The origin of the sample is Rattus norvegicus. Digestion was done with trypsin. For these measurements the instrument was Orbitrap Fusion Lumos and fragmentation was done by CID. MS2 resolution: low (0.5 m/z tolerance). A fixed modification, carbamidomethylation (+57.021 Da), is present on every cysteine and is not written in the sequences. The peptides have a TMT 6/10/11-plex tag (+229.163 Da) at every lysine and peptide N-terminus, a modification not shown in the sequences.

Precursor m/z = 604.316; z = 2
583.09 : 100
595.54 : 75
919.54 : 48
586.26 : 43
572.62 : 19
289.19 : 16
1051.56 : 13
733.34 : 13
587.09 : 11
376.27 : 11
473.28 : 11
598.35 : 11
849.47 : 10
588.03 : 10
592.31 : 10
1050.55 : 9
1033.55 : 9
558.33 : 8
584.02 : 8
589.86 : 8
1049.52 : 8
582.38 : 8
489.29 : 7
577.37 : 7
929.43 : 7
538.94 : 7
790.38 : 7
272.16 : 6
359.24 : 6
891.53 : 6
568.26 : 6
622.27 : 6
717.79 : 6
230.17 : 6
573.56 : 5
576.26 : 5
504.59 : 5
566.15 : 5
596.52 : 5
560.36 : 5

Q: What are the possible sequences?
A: ENIFGENR
Match confidence: 99%

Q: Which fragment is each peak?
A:
y2-NH3	272.16
y2	289.19
b1	359.24
b2	473.28
a3	558.33
b3-H2O	568.26
b3	586.26
b3 13C	587.09
precursor-H2O^2	595.54
y5	622.27
b4	733.34
b5	790.38
y7	849.47
a6	891.53
b6	919.54
b7	1033.55

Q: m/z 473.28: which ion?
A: You are looking at b2 at m/z 473.28, which corresponds to the first 2 residues (EN), charge 1+.